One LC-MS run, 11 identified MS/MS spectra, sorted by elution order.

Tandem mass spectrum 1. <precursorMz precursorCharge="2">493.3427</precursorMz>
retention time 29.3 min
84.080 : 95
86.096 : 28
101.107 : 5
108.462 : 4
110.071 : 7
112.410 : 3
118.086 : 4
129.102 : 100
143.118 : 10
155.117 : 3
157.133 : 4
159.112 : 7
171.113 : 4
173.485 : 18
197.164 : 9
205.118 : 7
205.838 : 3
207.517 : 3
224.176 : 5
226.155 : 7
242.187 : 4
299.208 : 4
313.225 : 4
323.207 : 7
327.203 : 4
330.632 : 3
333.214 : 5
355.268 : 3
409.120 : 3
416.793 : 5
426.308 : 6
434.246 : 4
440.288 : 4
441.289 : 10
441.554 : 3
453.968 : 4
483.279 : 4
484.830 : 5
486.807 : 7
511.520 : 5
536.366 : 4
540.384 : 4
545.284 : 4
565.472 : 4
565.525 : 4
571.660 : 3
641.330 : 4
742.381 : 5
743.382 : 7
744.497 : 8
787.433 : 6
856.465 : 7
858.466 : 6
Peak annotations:
| m/z | ion |
|---|---|
| 118.086 | y(1)+ |
| 205.118 | y(2)+ |
| 333.214 | y(3)+ |
| 744.497 | y(7)+ |
| 242.187 | b(2)+ |
| 355.268 | b(3)+ |
| 224.176 | b(2)-H2O+ |
| 101.107 | a(1)+ |
| 484.830 | precursor-NH3++ |
| 84.080 | imm(K-NH3) |
| 86.096 | imm(L/I) |
Call: KLIKAVKSV
Match confidence: near certain, 98%

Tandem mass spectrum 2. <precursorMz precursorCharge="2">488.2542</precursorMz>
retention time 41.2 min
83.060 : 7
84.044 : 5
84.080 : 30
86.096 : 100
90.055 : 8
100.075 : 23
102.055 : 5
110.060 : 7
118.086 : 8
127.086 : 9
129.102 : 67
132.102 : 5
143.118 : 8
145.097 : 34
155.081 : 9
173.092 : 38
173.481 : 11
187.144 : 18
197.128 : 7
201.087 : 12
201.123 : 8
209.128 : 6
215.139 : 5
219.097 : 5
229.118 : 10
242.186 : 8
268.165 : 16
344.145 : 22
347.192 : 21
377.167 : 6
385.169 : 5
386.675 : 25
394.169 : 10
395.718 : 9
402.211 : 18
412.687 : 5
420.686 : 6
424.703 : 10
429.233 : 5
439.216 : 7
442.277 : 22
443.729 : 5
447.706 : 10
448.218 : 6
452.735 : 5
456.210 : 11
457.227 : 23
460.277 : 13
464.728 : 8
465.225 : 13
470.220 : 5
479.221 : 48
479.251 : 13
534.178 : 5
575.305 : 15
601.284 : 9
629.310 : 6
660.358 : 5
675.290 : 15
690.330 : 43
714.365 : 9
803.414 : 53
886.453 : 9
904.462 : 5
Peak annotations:
| m/z | ion |
|---|---|
| 90.055 | y(1)+ |
| 219.097 | y(2)+ |
| 347.192 | y(3)+ |
| 460.277 | y(4)+ |
| 660.358 | y(6)+ |
| 229.118 | b(2)+ |
| 629.310 | b(6)+ |
| 886.453 | b(8)+ |
| 443.729 | b(8)++ |
| 201.087 | y(2)-H2O+ |
| 201.123 | a(2)+ |
| 479.251 | precursor-H2O++ |
| 84.044 | imm(E-H2O) |
| 84.080 | imm(K-NH3) |
| 86.096 | imm(L/I) |
| 102.055 | imm(E) |
Call: DLSEALKEA
Match confidence: near certain, 98%

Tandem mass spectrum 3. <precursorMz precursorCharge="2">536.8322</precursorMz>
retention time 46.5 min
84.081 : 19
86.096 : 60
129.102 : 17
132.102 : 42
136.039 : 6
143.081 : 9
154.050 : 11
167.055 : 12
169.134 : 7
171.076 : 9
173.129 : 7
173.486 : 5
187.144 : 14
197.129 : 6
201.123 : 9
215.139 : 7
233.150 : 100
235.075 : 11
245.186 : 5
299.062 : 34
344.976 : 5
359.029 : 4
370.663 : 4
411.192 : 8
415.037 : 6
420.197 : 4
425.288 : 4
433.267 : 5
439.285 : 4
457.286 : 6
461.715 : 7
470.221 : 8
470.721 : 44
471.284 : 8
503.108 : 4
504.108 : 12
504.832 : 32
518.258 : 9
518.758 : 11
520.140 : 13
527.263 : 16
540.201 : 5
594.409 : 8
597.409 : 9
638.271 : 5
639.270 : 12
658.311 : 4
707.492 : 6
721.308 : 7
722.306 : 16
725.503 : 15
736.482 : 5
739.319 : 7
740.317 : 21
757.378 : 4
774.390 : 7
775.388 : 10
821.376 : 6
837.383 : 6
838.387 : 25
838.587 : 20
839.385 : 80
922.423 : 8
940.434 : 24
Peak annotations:
| m/z | ion |
|---|---|
| 132.102 | y(1)+ |
| 245.186 | y(2)+ |
| 597.409 | y(5)+ |
| 725.503 | y(6)+ |
| 838.587 | y(7)+ |
| 235.075 | b(2)+ |
| 471.284 | b(8)++ |
| 171.076 | b(2)-CH4SO+ |
| 504.832 | precursor-CH4SO++ |
| 84.081 | imm(K-NH3) |
| 86.096 | imm(L/I) |
Call: SM(ox)LKRPVLL
Match confidence: near certain, 99%

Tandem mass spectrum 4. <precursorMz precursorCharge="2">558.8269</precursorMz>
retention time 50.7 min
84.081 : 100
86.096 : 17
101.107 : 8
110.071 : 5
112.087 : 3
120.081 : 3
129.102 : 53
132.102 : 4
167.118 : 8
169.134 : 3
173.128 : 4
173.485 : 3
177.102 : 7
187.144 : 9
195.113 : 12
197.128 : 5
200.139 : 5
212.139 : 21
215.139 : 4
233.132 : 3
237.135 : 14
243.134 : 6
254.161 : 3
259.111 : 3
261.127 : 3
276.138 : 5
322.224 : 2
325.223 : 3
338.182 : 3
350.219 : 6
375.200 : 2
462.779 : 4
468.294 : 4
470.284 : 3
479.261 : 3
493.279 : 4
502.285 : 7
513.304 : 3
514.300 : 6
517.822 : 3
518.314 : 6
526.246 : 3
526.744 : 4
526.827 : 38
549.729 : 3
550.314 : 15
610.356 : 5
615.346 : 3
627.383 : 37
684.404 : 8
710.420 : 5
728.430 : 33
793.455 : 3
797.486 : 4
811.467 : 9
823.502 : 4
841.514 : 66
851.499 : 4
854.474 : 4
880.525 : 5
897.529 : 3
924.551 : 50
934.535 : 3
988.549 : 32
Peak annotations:
| m/z | ion |
|---|---|
| 132.102 | y(1)+ |
| 627.383 | y(5)+ |
| 728.430 | y(6)+ |
| 841.514 | y(7)+ |
| 988.549 | y(8)+ |
| 276.138 | b(2)+ |
| 493.279 | b(8)++ |
| 243.134 | y(2)-H2O+ |
| 513.304 | y(4)-NH3+ |
| 610.356 | y(5)-NH3+ |
| 710.420 | y(6)-H2O+ |
| 823.502 | y(7)-H2O+ |
| 924.551 | y(8)-CH4SO+ |
| 212.139 | b(2)-CH4SO+ |
| 259.111 | b(2)-NH3+ |
| 325.223 | b(3)-CH4SO+ |
| 101.107 | a(1)+ |
| 526.827 | precursor-CH4SO++ |
| 550.314 | precursor-NH3++ |
| 468.294 | internal LTPR |
| 84.081 | imm(K-NH3) |
| 86.096 | imm(L/I) |
| 112.087 | imm(R-NH3) |
Call: KM(ox)LTPRIEL
Match confidence: near certain, 99%

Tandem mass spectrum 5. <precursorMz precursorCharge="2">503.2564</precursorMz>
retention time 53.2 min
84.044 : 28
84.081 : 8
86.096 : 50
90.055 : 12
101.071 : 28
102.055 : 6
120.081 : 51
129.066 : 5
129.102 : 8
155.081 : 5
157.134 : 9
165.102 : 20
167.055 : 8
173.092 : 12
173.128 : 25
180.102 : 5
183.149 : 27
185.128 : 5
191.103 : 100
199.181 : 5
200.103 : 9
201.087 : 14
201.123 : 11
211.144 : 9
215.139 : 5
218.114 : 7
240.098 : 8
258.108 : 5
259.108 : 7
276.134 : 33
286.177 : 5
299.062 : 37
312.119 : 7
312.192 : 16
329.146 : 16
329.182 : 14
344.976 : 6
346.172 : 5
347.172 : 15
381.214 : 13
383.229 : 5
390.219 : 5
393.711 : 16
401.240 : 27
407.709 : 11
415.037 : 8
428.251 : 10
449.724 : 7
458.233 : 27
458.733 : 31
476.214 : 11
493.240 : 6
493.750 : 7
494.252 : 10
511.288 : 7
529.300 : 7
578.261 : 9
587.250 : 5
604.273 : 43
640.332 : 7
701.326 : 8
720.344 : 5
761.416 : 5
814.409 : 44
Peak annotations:
| m/z | ion |
|---|---|
| 90.055 | y(1)+ |
| 218.114 | y(2)+ |
| 346.172 | y(3)+ |
| 578.261 | y(5)+ |
| 201.123 | b(2)+ |
| 329.182 | b(3)+ |
| 428.251 | b(4)+ |
| 529.300 | b(5)+ |
| 200.103 | y(2)-H2O+ |
| 201.087 | y(2)-NH3+ |
| 329.146 | y(3)-NH3+ |
| 511.288 | b(5)-H2O+ |
| 173.128 | a(2)+ |
| 494.252 | precursor-H2O++ |
| 84.044 | imm(Q-NH3) |
| 86.096 | imm(L/I) |
| 101.071 | imm(Q) |
Call: SLQVTMQQA
Match confidence: near certain, 99%
Further peaks fit a co-eluting peptide: FQAEQPITA/2 at m/z 502.76, with y(2)+ 191.103, b(2)+ 276.134, b(3)+ 347.172, y(4)+ 401.240, b(4)+ 476.214, b(5)+ 604.273, b(6)+ 701.326, b(7)+ 814.409

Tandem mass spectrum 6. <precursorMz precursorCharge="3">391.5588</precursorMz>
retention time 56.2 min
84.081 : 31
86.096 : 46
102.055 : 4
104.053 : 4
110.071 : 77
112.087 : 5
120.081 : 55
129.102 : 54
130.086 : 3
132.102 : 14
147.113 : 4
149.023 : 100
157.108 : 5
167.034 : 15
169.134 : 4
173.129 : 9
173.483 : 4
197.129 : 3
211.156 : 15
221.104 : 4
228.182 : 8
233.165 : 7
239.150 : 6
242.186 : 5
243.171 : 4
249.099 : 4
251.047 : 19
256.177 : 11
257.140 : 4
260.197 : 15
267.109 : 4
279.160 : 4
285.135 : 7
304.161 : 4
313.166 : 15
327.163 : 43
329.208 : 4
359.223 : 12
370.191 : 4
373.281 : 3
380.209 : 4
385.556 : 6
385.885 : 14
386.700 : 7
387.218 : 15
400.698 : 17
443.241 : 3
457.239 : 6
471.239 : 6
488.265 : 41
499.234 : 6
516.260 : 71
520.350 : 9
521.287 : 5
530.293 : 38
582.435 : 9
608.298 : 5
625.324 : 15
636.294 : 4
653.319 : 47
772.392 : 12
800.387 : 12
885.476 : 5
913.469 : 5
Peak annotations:
| m/z | ion |
|---|---|
| 132.102 | y(1)+ |
| 260.197 | y(2)+ |
| 373.281 | y(3)+ |
| 520.350 | y(4)+ |
| 329.208 | y(5)++ |
| 256.177 | b(2)+ |
| 387.218 | b(3)+ |
| 516.260 | b(4)+ |
| 653.319 | b(5)+ |
| 327.163 | b(5)++ |
| 800.387 | b(6)+ |
| 400.698 | b(6)++ |
| 913.469 | b(7)+ |
| 457.239 | b(7)++ |
| 521.287 | b(8)++ |
| 242.186 | y(2)-H2O+ |
| 243.171 | y(2)-NH3+ |
| 239.150 | b(2)-NH3+ |
| 120.081 | b(2)-NH3++ |
| 370.191 | b(3)-NH3+ |
| 499.234 | b(4)-NH3+ |
| 636.294 | b(5)-NH3+ |
| 228.182 | a(2)+ |
| 359.223 | a(3)+ |
| 488.265 | a(4)+ |
| 625.324 | a(5)+ |
| 772.392 | a(6)+ |
| 885.476 | a(7)+ |
| 385.556 | precursor-H2O+++ |
| 385.885 | precursor-NH3+++ |
| 249.099 | internal EH-H2O |
| 257.140 | internal HF-CO |
| 267.109 | internal EH |
| 285.135 | internal HF |
| 84.081 | imm(K-NH3) |
| 86.096 | imm(L/I) |
| 102.055 | imm(E) |
| 104.053 | imm(M) |
| 110.071 | imm(H) |
| 112.087 | imm(R-NH3) |
Call: RVMEHFIKL
Match confidence: near certain, 99%

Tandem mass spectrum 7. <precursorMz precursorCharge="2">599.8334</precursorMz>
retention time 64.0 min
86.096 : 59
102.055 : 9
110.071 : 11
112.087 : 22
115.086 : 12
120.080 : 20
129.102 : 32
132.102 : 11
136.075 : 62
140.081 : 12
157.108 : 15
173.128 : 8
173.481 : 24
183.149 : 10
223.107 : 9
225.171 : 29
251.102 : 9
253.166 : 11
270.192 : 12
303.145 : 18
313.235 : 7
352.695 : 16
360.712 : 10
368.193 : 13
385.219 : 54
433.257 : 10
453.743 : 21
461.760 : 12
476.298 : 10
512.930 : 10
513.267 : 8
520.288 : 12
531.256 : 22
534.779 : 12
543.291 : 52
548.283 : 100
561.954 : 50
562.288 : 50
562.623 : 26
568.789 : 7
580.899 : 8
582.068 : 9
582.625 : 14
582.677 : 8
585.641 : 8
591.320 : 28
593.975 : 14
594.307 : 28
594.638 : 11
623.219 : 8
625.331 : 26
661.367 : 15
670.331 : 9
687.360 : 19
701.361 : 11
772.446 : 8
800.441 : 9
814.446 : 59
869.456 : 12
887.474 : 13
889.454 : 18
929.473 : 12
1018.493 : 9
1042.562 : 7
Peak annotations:
| m/z | ion |
|---|---|
| 132.102 | y(1)+ |
| 814.446 | y(6)+ |
| 929.473 | y(7)+ |
| 1042.562 | y(8)+ |
| 270.192 | b(2)+ |
| 385.219 | b(3)+ |
| 548.283 | b(4)+ |
| 352.695 | b(5)++ |
| 513.267 | y(8)-NH3++ |
| 253.166 | b(2)-NH3+ |
| 368.193 | b(3)-NH3+ |
| 531.256 | b(4)-NH3+ |
| 687.360 | b(5)-NH3+ |
| 800.441 | b(6)-NH3+ |
| 887.474 | b(7)-NH3+ |
| 520.288 | a(4)+ |
| 591.320 | precursor-NH3++ |
| 223.107 | internal SY-CO |
| 251.102 | internal SY |
| 433.257 | internal YRI |
| 86.096 | imm(L/I) |
| 112.087 | imm(R-NH3) |
| 136.075 | imm(Y) |
Call: RLDYRISYL
Match confidence: near certain, 99%

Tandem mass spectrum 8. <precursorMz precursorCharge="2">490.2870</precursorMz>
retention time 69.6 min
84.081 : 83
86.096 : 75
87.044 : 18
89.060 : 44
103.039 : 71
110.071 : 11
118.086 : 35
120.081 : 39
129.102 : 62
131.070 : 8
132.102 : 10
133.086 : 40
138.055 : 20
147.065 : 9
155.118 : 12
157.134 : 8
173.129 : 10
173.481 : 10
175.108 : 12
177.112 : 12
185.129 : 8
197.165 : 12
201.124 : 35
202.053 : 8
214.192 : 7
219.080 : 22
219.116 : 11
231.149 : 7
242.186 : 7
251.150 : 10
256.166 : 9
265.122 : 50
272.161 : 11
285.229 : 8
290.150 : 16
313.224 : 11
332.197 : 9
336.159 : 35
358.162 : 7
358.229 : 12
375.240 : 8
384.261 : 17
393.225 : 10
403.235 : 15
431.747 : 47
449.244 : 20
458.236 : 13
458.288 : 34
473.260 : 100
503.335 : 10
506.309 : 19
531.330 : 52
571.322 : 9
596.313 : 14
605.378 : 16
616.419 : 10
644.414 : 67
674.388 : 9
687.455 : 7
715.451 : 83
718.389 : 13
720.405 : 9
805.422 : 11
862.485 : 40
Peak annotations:
| m/z | ion |
|---|---|
| 118.086 | y(1)+ |
| 265.122 | y(2)+ |
| 336.159 | y(3)+ |
| 449.244 | y(4)+ |
| 596.313 | y(5)+ |
| 242.186 | b(2)+ |
| 313.224 | b(3)+ |
| 384.261 | b(4)+ |
| 531.330 | b(5)+ |
| 644.414 | b(6)+ |
| 715.451 | b(7)+ |
| 358.229 | b(7)++ |
| 862.485 | b(8)+ |
| 431.747 | b(8)++ |
| 201.124 | y(2)-CH4SO+ |
| 272.161 | y(3)-CH4SO+ |
| 674.388 | y(7)-CH4SO+ |
| 214.192 | a(2)+ |
| 285.229 | a(3)+ |
| 503.335 | a(5)+ |
| 616.419 | a(6)+ |
| 687.455 | a(7)+ |
| 458.288 | precursor-CH4SO++ |
| 157.134 | internal IA-CO |
| 185.129 | internal IA |
| 219.080 | internal AM(ox) |
| 256.166 | internal IAA |
| 290.150 | internal AAF |
| 332.197 | internal AFI |
| 403.235 | internal IAAF |
| 84.081 | imm(K-NH3) |
| 86.096 | imm(L/I) |
| 120.081 | imm(F) |
Call: KIAAFIAM(ox)V
Match confidence: near certain, 99%

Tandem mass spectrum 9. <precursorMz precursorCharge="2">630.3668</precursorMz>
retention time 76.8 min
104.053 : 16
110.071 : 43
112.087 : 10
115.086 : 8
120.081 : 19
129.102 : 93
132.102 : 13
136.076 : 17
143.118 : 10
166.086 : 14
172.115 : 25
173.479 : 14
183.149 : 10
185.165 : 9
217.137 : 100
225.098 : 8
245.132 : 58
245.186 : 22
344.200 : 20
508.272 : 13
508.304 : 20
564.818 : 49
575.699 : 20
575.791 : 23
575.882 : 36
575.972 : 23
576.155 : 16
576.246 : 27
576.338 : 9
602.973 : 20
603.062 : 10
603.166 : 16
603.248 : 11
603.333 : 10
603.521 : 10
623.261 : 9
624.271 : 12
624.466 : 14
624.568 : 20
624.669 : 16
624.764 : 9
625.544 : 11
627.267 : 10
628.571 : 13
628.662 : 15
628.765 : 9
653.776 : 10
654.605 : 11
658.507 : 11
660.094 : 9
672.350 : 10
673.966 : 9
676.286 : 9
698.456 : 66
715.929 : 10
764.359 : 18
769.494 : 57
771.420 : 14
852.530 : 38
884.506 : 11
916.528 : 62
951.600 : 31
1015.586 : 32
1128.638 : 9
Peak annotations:
| m/z | ion |
|---|---|
| 132.102 | y(1)+ |
| 245.186 | y(2)+ |
| 698.456 | y(6)+ |
| 769.494 | y(7)+ |
| 916.528 | y(8)+ |
| 508.304 | y(9)++ |
| 245.132 | b(2)+ |
| 344.200 | b(3)+ |
| 508.272 | b(9)++ |
| 1128.638 | b(10)+ |
| 564.818 | b(10)++ |
| 852.530 | y(8)-CH4SO+ |
| 951.600 | y(9)-CH4SO+ |
| 217.137 | a(2)+ |
| 104.053 | imm(M) |
| 112.087 | imm(R-NH3) |
Call: MLVM(ox)APRTVLL
Match confidence: near certain, 99%

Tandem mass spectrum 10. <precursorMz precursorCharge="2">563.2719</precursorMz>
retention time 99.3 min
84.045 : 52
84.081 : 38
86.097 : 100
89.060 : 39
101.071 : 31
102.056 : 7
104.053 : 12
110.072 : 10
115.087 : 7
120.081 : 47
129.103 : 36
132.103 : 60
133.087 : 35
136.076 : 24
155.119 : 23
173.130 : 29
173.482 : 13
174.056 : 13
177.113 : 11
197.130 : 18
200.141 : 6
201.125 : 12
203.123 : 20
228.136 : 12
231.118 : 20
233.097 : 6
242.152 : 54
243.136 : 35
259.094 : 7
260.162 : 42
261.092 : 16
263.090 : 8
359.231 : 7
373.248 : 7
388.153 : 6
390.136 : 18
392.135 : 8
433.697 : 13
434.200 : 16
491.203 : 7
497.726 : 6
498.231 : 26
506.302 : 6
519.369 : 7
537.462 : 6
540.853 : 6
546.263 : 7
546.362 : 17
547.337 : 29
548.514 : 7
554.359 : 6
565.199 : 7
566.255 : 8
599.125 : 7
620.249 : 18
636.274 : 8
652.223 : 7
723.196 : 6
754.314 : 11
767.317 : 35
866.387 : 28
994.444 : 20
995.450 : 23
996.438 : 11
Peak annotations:
| m/z | ion |
|---|---|
| 132.103 | y(1)+ |
| 260.162 | y(2)+ |
| 359.231 | y(3)+ |
| 506.302 | y(4)+ |
| 231.118 | b(2)+ |
| 491.203 | b(4)+ |
| 620.249 | b(5)+ |
| 767.317 | b(6)+ |
| 866.387 | b(7)+ |
| 994.444 | b(8)+ |
| 242.152 | y(2)-H2O+ |
| 243.136 | y(2)-NH3+ |
| 203.123 | a(2)+ |
| 390.136 | internal MEE |
| 392.135 | internal MME |
| 84.045 | imm(E-H2O) |
| 86.097 | imm(L/I) |
| 101.071 | imm(Q) |
| 102.056 | imm(E) |
| 104.053 | imm(M) |
| 120.081 | imm(F) |
| 995.450 | b(8)+ M+1 |
Call: VMMEEFVQL
Match confidence: near certain, 99%

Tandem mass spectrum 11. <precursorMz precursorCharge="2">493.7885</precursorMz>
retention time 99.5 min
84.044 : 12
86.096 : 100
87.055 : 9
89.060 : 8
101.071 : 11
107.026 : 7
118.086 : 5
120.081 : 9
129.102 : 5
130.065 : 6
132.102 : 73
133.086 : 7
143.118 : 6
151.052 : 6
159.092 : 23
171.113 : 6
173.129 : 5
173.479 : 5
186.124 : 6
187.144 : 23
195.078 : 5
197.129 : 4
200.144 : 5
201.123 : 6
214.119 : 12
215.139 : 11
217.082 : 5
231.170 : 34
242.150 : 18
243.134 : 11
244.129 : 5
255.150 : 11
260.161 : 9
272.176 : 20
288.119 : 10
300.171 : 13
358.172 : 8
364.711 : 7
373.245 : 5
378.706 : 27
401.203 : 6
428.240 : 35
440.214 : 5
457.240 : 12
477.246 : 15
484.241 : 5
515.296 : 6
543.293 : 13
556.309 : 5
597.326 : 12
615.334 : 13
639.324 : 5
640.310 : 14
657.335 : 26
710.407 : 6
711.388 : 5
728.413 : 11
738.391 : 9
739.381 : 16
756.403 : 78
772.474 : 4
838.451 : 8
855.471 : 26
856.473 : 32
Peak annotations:
| m/z | ion |
|---|---|
| 132.102 | y(1)+ |
| 231.170 | y(2)+ |
| 300.171 | b(2)+ |
| 543.293 | b(5)+ |
| 657.335 | b(6)+ |
| 756.403 | b(7)+ |
| 855.471 | b(8)+ |
| 639.324 | b(6)-H2O+ |
| 640.310 | b(6)-NH3+ |
| 738.391 | b(7)-H2O+ |
| 739.381 | b(7)-NH3+ |
| 838.451 | b(8)-NH3+ |
| 272.176 | a(2)+ |
| 515.296 | a(5)+ |
| 728.413 | a(7)+ |
| 173.129 | internal LS-CO |
| 186.124 | internal VN-CO |
| 201.123 | internal LS |
| 214.119 | internal VN |
| 244.129 | internal SGV |
| 358.172 | internal SGVN |
| 86.096 | imm(L/I) |
| 87.055 | imm(N) |
| 159.092 | imm(W) |
Call: WLSGVNVVL
Match confidence: near certain, 99%

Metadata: The sample comes from Homo sapiens. Sample conditions: run type: fraction series; strain: SK-N-MC expressing HLA-A*02:01; material: cells; health: Ewing sarcoma; treatment: interferon gamma; dose: 100 IU/mL; time: 24 h; extract: HLA class I peptides (bb7.2 immunoprecipitation); fraction: 3. The peptides were analyzed without enzymatic digestion. Instrument: Orbitrap Fusion, HCD.